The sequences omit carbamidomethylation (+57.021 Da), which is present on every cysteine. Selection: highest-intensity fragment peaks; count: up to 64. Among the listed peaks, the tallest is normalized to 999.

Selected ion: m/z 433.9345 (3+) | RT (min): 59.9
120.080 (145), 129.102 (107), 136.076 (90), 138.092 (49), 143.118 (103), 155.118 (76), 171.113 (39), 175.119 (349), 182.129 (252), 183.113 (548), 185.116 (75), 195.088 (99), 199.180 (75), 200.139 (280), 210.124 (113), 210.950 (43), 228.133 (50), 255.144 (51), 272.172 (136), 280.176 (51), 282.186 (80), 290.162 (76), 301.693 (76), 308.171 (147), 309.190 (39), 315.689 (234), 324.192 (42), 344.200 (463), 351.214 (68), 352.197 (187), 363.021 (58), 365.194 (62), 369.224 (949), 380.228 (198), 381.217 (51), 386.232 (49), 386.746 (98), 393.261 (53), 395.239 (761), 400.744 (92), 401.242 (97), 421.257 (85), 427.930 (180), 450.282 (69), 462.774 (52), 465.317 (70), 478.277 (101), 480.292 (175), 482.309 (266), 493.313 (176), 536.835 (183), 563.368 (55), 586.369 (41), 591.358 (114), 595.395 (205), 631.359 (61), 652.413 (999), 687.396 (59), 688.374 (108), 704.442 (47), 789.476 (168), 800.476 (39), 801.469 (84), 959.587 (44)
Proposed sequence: QVLGIHGLIPPR
Assignment confidence: 99%
Chemical formula: C60H102N18O14
Calculated monoisotopic mass: 1298.7823 Da
Precursor mass error: -0.5 ppm
Order not fixed by the main ion series: G4-I5
Assigned peaks:
175.119 → y1
272.172 → y2
369.224 → y3
185.116 → y3(2+)
482.309 → y4
595.395 → y5
652.413 → y6
789.476 → y7
395.239 → y7(2+)
959.587 → y9
480.292 → y9(2+)
536.835 → y10(2+)
586.369 → y11(2+)
228.133 → b2
255.144 → y2-NH3
351.214 → y3-H2O
352.197 → y3-NH3
210.124 → b2-H2O
324.192 → b3-NH3
380.228 → b4-H2O
381.217 → b4-NH3
493.313 → b5-H2O
631.359 → b6-NH3
315.689 → b6-H2O(2+)
687.396 → b7-H2O
688.374 → b7-NH3
344.200 → b7-H2O(2+)
800.476 → b8-H2O
801.469 → b8-NH3
400.744 → b8-H2O(2+)
200.139 → a2
427.930 → precursor-H2O(3+)
143.118 → LG-CO internal
171.113 → LG internal
195.088 → HG internal
308.171 → GIH internal
365.194 → GIHG internal
421.257 → LGIH internal

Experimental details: The digest was prepared with trypsin. The mass spectrometer used for acquisition was Q Exactive HF.